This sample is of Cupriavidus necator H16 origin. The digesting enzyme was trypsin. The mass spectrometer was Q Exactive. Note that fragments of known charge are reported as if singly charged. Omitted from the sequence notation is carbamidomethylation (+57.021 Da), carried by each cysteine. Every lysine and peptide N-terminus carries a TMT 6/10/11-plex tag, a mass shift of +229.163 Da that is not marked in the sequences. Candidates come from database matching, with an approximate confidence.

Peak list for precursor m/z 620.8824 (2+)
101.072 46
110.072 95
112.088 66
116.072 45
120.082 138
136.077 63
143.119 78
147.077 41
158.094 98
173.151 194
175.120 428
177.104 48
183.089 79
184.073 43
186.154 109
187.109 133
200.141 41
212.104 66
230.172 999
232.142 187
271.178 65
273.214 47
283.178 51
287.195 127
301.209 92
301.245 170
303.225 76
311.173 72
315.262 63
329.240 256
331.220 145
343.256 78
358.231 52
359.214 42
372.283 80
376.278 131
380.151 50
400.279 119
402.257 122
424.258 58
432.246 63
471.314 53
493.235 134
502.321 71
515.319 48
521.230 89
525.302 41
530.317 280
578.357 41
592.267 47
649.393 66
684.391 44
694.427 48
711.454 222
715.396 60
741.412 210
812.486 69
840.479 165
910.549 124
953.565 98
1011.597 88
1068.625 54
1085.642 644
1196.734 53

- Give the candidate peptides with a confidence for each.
  TAQPGGVLIR, 0.99

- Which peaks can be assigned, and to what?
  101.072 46 immonium Q
110.072 95 unknown
112.088 66 immonium R-NH3
116.072 45 unknown
120.082 138 unknown
136.077 63 unknown
143.119 78 unknown
147.077 41 unknown
158.094 98 y1-NH3
173.151 194 unknown
175.120 428 y1
177.104 48 unknown
183.089 79 unknown
184.073 43 unknown
186.154 109 unknown
187.109 133 unknown
200.141 41 unknown
212.104 66 int PGG
230.172 999 intact tag
232.142 187 unknown
271.178 65 y2-NH3
273.214 47 unknown
283.178 51 unknown
287.195 127 unknown
301.209 92 unknown
301.245 170 unknown
303.225 76 a1
311.173 72 int PGGV
315.262 63 unknown
329.240 256 unknown
331.220 145 b1
343.256 78 unknown
358.231 52 unknown
359.214 42 unknown
372.283 80 unknown
376.278 131 unknown
380.151 50 unknown
400.279 119 unknown
402.257 122 b2
424.258 58 int PGGVL
432.246 63 unknown
471.314 53 unknown
493.235 134 unknown
502.321 71 a3
515.319 48 unknown
521.230 89 unknown
525.302 41 unknown
530.317 280 b3
578.357 41 unknown
592.267 47 unknown
649.393 66 unknown
684.391 44 b5
694.427 48 y7-NH3
711.454 222 y7
715.396 60 unknown
741.412 210 b6
812.486 69 a7
840.479 165 b7
910.549 124 y9
953.565 98 b8
1011.597 88 unknown
1068.625 54 unknown
1085.642 644 unknown
1196.734 53 unknown

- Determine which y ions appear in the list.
  y1, y7 and y9.